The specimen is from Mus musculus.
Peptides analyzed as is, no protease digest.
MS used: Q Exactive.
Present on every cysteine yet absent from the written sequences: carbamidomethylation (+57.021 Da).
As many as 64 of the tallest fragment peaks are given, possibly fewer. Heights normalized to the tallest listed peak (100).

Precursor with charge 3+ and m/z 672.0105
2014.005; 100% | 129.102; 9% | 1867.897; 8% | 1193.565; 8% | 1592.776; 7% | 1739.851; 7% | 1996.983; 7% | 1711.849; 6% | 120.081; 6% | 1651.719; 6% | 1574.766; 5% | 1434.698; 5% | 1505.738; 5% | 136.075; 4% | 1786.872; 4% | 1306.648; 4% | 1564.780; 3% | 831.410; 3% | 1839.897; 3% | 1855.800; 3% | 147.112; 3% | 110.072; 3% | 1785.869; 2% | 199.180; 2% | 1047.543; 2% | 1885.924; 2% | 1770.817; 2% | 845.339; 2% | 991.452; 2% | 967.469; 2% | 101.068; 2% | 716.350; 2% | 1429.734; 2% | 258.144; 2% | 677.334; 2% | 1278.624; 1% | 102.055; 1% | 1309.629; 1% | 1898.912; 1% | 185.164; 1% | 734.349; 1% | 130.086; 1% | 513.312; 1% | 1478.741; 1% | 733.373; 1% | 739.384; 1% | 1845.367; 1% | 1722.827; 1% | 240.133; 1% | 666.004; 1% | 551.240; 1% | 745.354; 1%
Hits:
- RRFGSEFSPELQASFQK (confidence 99%)
Chemical formula: C90H136N26O27
Matched intensity: 76%
Bonds covered: 9 of 16
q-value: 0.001
Source protein: Hemoglobin fetal subunit beta (P02081)
Position in protein: 115-131
Species: Bos taurus
Precursor neutral mass: 2013.010 Da
Fragment ions:
- imm E, 102.055
- imm F, 120.081
- y1-H2O, 129.102
- y1-NH3, 130.086
- y1, 147.112
- y2-NH3, 258.144
- p-H2O+++, 666.004
- b6-NH3, 716.350
- b6, 733.373
- b8, 967.469
- y9, 1047.543
- b10, 1193.565
- b11, 1306.648
- b12, 1434.698
- b13, 1505.738
- a14, 1564.780
- b14-H2O, 1574.766
- b14, 1592.776
- a15, 1711.849
- b15-NH3, 1722.827
- b15, 1739.851
- y16-H2O, 1839.897
- b16, 1867.897
- p, 2014.005